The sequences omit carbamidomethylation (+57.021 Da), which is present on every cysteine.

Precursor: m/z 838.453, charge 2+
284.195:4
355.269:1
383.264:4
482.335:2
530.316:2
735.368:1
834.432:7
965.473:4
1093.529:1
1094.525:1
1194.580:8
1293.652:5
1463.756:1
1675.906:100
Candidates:
  VLAVVTQFNTNNVEK (confidence 0.90)
Modified residues: none; Calculated mass: 1674.8941 Da; Matched intensity: 92%; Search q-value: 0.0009; Source protein: DNA/RNA-binding protein Alba (albA, A0A1N5TRA8); Residues: 19-33; Taxon: Cuniculiplasma divulgatum; Neutral mass: 1674.891 Da; Termini: one end was not made by the enzyme
Ion assignments:
284.195:4 b3
355.269:1 a4
383.264:4 b4
482.335:2 b5
530.316:2 none
735.368:1 none
834.432:7 none
965.473:4 y8
1093.529:1 y9
1094.525:1 y9 iso1
1194.580:8 y10
1293.652:5 y11
1463.756:1 y13
1675.906:100 precursor

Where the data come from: Source organism: Cuniculiplasma divulgatum. Experimental condition: strain: S5 (JCM 30642T); material: cells; medium: modified DSMZ medium 88. The enzyme used for digestion was trypsin.